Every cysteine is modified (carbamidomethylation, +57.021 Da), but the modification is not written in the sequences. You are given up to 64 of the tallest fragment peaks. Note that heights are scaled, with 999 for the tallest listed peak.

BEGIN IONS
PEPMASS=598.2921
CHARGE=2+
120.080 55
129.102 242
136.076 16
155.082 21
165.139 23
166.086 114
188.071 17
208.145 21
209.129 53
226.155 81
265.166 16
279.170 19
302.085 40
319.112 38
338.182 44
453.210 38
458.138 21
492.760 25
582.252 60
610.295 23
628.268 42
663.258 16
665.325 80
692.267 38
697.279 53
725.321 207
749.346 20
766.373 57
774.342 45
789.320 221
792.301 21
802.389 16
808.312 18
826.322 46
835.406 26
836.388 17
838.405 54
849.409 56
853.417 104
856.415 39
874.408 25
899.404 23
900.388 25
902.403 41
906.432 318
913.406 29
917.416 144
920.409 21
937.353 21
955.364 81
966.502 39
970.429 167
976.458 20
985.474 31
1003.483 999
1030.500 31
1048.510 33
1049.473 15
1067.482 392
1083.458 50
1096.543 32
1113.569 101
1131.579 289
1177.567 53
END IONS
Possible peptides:
- KPGM[Oxidation]TRDDLF	high
Mods: oxidation on M4
Chemical formula: C51H82N14O17S
Precursor error: -0.6 ppm
Share of listed intensity explained: 56%
Neutral mass: 1194.570 Da
Peptide ends: one end was not made by the enzyme
Residues whose order the peaks leave open: R6-D7
Marked peaks: 166.086 = y(1)+, 279.170 = y(2)+, 665.325 = y(5)+, 766.373 = y(6)+, 913.406 = y(7)+, 970.429 = y(8)+, 1067.482 = y(9)+, 226.155 = b(2)+, 802.389 = b(7)+, 917.416 = b(8)+, 1030.500 = b(9)+, 749.346 = y(6)-NH3+, 849.409 = y(7)-CH4SO+, 906.432 = y(8)-CH4SO+, 1003.483 = y(9)-CH4SO+, 1049.473 = y(9)-H2O+, 208.145 = b(2)-H2O+, 209.129 = b(2)-NH3+, 265.166 = b(3)-H2O+, 853.417 = b(8)-CH4SO+, 899.404 = b(8)-H2O+, 900.388 = b(8)-NH3+, 966.502 = b(9)-CH4SO+, 120.080 = immonium F

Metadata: Sampled organism(s): Caenorhabditis elegans. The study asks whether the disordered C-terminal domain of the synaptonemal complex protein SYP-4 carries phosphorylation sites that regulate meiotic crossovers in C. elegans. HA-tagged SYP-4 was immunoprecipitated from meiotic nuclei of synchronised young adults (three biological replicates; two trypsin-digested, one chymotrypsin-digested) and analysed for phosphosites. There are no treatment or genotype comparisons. The sample: strain: syp-4::ha(ie29); gfp::cosa-1(meIs8); genotype: HA-tagged SYP-4, GFP-tagged COSA-1; material: meiotic nuclei from germline; time: young adult (48 hours after L1); medium: peptone-enriched nematode growth medium with E. coli OP50; treatment: bait: anti-HA antibody (SYP-4::HA); extract: anti-HA immunoprecipitation, in-gel digestion. The digest was prepared with chymotrypsin.